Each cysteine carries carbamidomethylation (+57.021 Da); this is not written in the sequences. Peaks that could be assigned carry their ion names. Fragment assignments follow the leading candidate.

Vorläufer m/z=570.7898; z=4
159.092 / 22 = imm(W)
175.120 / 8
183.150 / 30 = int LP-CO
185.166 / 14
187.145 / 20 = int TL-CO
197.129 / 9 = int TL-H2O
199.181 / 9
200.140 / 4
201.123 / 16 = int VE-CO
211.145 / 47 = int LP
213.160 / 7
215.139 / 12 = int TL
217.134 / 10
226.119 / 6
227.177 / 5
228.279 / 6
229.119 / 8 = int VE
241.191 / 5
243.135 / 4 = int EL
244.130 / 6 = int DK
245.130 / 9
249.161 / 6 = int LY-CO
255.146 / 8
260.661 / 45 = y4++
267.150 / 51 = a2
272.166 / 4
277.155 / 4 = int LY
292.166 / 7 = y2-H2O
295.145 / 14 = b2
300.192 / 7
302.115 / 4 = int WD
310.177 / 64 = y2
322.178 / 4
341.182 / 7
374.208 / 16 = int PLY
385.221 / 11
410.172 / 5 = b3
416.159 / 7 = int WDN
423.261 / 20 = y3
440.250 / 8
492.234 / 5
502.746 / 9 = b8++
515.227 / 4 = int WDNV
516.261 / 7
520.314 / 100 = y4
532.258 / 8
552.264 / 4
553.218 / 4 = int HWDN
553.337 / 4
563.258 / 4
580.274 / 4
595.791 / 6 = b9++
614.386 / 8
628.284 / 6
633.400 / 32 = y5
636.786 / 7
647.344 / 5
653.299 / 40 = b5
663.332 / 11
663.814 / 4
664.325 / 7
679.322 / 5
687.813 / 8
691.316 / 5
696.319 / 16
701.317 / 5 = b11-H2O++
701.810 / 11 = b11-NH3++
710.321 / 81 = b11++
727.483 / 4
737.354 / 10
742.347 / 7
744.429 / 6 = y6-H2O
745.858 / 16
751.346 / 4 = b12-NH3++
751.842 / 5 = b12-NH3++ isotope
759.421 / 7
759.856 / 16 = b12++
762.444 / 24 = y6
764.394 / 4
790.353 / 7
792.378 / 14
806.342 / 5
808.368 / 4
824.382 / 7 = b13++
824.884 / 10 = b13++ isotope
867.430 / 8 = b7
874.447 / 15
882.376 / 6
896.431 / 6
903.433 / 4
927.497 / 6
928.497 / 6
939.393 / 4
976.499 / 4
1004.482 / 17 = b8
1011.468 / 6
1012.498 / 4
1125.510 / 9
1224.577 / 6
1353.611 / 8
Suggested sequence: FFDKDTLHWDNVELPLYK
Conf.: firm
Alternative assignments: none
Elemental formula: C109H154N24O30
Species: Bombyx mori
Precursor neutral mass: 2279.130 Da

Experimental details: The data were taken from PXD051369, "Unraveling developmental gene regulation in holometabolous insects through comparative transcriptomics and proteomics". The sample was taken from Bombyx mori. Sample details: material: whole animal; time: pupa, day 3 post-pupation; stage: pupa. Protein digestion was performed with trypsin. Instrument and fragmentation method: Orbitrap Exploris 480, HCD.